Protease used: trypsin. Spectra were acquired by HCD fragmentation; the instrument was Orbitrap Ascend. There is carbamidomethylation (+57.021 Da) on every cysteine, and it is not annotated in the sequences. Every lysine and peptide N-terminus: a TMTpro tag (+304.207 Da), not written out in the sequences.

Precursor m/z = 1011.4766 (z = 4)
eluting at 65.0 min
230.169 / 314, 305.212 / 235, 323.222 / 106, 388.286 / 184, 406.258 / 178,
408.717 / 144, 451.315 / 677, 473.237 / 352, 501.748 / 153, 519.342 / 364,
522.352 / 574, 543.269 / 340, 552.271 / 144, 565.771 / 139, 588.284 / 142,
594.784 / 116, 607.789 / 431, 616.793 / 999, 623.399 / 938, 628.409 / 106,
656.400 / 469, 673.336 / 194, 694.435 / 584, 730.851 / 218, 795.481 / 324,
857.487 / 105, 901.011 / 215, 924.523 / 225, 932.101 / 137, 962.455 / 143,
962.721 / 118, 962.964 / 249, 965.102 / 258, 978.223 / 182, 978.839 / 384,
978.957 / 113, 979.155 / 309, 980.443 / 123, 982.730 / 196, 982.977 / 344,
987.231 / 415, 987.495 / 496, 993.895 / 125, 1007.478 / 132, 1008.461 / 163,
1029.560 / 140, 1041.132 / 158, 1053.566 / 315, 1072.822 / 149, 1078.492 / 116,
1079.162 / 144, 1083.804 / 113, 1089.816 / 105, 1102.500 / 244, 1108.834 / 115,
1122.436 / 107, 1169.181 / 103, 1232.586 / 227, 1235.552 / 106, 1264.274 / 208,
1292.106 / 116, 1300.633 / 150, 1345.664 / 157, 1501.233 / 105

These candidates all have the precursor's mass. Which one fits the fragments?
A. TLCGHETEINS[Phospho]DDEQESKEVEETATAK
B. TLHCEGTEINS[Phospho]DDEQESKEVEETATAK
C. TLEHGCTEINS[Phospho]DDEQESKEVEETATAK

B.

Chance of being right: 0.85
Runners-up: TLHCEGTEINSDDEQES[Phospho]KEVEETATAK - 0.10
What each peak is, taking the likeliest candidate:
b8^2: 616.793
y3: 623.399
y1: 451.315
y4: 694.435
y2: 522.352
b3: 656.400
b8-18^2: 607.789
b2: 519.342
b5^2: 473.237
b7-18^2: 543.269
y5: 795.481
y7: 1053.566
intact tag: 305.212
b8: 1232.586
y6: 924.523
y11^2: 901.011
b9^2: 673.336
b1: 406.258
b9: 1345.664
b6^2: 501.748
y18-98^2: 1300.633
b4^2: 408.717
b7^2: 552.271
y13^2: 1029.560
a3: 628.409
y10^2: 857.487